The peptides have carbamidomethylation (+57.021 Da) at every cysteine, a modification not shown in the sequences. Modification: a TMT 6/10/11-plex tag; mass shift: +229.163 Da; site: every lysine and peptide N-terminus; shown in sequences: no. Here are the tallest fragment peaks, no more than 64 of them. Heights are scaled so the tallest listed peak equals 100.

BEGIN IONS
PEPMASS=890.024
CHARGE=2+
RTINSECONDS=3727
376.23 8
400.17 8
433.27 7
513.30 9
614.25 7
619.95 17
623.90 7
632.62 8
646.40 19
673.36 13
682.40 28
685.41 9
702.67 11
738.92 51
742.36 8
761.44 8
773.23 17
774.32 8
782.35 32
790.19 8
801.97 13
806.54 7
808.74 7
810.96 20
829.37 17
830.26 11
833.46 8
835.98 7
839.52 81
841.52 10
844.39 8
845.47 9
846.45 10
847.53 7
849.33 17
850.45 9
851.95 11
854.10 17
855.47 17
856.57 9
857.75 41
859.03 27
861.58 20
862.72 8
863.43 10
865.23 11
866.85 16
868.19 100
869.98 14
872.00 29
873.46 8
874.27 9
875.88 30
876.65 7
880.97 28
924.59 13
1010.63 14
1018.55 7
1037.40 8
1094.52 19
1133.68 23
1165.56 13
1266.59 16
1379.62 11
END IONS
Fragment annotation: y1 at 376.23, b2 at 400.17, y2 at 433.27, b3 at 513.30, b4 at 614.25, y4 at 646.40, b5 at 685.41, b6 at 742.36, y5 at 761.44, b7 at 855.47, b7 13C at 856.57, p-H2O++ at 880.97, b8 at 1018.55, y7 at 1037.40, y8 at 1094.52, b9 at 1133.68, y9 at 1165.56, y10 at 1266.59, y11 at 1379.62
Proposed sequence: AVLTAGLYDNVGK (confidence 99%)
Modifications: only the fixed ones | Formula: C75[13C]8H137N17[15N]2O23 | Intensity explained: 22% | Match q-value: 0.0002 | Protein: ATP-dependent RNA helicase DHX29 (DHX29, A0A0B8S093) | Position in protein: 1214-1226

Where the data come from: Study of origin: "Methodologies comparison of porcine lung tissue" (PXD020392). Sample origin: Sus scrofa domesticus. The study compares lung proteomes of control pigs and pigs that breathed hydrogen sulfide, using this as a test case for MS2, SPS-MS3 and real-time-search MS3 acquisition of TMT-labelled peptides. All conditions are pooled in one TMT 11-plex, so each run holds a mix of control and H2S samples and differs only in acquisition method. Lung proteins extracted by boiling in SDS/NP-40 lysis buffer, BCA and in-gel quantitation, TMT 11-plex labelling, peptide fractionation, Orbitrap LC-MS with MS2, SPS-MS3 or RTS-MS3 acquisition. Recorded for this sample: material: lung tissue; tmt mix: control and hydrogen sulfide inhalation lung samples; fraction: fraction 4. Protein cleavage by trypsin. Fragmentation: CID; instrument: Orbitrap Fusion Lumos. Expect fragment mass errors of up to 0.5 m/z.